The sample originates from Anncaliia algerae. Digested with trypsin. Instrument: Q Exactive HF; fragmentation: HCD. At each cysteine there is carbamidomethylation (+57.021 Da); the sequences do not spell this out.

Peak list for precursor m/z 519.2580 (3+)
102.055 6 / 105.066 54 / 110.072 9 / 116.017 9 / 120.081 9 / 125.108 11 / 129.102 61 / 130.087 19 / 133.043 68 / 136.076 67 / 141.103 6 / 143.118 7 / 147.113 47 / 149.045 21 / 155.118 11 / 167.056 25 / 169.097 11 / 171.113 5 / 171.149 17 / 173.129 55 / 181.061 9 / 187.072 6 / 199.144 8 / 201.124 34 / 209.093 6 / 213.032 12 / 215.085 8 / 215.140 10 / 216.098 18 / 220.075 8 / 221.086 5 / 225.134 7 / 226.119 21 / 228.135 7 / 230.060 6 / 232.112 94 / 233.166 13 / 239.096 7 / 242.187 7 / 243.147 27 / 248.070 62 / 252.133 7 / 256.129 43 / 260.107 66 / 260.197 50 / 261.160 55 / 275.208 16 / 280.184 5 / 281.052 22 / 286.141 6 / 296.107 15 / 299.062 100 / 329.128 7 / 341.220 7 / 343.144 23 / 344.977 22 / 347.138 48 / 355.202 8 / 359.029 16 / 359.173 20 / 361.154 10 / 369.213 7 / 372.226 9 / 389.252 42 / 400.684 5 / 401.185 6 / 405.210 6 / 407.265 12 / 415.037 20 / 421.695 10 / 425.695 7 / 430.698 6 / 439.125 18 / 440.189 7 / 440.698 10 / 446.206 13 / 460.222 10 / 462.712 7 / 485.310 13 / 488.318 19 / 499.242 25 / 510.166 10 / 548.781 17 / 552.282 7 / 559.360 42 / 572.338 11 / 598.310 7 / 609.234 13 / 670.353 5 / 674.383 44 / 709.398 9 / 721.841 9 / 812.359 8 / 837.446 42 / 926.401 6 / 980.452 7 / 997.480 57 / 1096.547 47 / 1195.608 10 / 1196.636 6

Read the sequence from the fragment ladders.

Precursor: m/z 519.2580; charge: 3+; neutral mass: 1554.752 Da.

y ions, from the C-terminus, starting at water plus a proton (19.018):
y1 147.113: +128.095 = K
y2 275.208: +128.095 = K
y3 389.252: +114.044 = N
y4 488.318: +99.066 = V
y5 559.360: +71.042 = A
y6 674.383: +115.023 = D
y7 837.446: +163.063 = Y
y8 997.480: +160.034 = C(+57.02)
y9 1096.547: +99.067 = V
y10 1195.608: +99.061 = V
MH+ exceeds the last y ion by 360.15, corresponding to an unassigned stretch

b-ion ladder, read starting at the N-terminus, from a single proton (1.007):
b2 201.124: +200.117 = perhaps L/I + S, or T + V (order unknown)
b3 361.154: +160.030 = C(+57.02)
b4 460.222: +99.068 = V

These singly charged ions give only part of the sequence: <200.117>CVVCYDAVNKK.

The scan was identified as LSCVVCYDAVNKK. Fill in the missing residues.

LS accounts for the 200.117 gap (calc. 200.116).
Calculated mass 1554.753 Da; observed 1554.752 Da.

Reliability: high
Peak annotations: 147.113: y(1) | 275.208: y(2) | 389.252: y(3) | 488.318: y(4) | 559.360: y(5) | 280.184: y(5)^2 | 674.383: y(6) | 837.446: y(7) | 997.480: y(8) | 499.242: y(8)^2 | 1096.547: y(9) | 548.781: y(9)^2 | 1195.608: y(10) | 598.310: y(10)^2 | 721.841: y(12)^2 | 201.124: b(2) | 361.154: b(3) | 460.222: b(4) | 129.102: y(1)-18 | 130.087: y(1)-17 | 372.226: y(3)-17 | 980.452: y(8)-17 | 343.144: b(3)-18 | 173.129: a(2) | 286.141: internal-DAV | 329.128: internal-SCV-18 | 347.138: internal-SCV | 359.173: internal-CVV | 439.125: internal-CYD | 446.206: internal-SCVV | 510.166: internal-CYDA | 133.043: immonium C(cam) | 136.076: immonium Y